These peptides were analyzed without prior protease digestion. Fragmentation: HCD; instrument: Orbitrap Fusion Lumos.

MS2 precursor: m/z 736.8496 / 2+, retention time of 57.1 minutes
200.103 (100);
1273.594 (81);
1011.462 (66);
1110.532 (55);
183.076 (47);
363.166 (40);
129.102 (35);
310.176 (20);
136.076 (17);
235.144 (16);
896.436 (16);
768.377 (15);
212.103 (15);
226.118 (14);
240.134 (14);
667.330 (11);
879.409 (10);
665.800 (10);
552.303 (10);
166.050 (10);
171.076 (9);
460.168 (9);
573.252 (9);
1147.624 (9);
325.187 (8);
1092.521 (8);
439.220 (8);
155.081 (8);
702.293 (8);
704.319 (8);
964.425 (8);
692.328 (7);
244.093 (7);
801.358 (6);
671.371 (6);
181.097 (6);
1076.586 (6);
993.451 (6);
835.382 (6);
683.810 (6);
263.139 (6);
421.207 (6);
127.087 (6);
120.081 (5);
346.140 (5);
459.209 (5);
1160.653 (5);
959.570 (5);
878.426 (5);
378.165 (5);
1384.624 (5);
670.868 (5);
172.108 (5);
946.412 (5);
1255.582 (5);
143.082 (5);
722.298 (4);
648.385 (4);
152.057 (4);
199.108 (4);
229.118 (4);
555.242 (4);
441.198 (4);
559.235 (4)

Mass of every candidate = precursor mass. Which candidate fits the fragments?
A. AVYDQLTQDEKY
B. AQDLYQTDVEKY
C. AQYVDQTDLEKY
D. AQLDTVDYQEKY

C, peptide AQYVDQTDLEKY. Match counts for b and y ions: 3 for A, 4 for B, 11 for C and 4 for D.

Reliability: 99%
Fragment ions:
* 136.08 = immonium Y
* 172.11 = a2
* 183.08 = b2-NH3
* 200.10 = b2
* 229.12 = int. DL
* 235.14 = int. YV-CO
* 244.09 = int. DQ
* 263.14 = int. YV
* 310.18 = y2
* 346.14 = b3-NH3
* 363.17 = b3
* 378.17 = int. YVD
* 421.21 = y3-H2O
* 439.22 = y3
* 459.21 = int. TDLE
* 460.17 = int. DQTD
* 552.30 = y4
* 667.33 = y5
* 692.33 = y11-H2O^2
* 768.38 = y6
* 878.43 = y7-H2O
* 879.41 = y7-NH3
* 896.44 = y7
* 993.45 = y8-H2O
* 1011.46 = y8
* 1092.52 = y9-H2O
* 1110.53 = y9
* 1255.58 = y10-H2O
* 1273.59 = y10
* 1384.62 = y11-NH3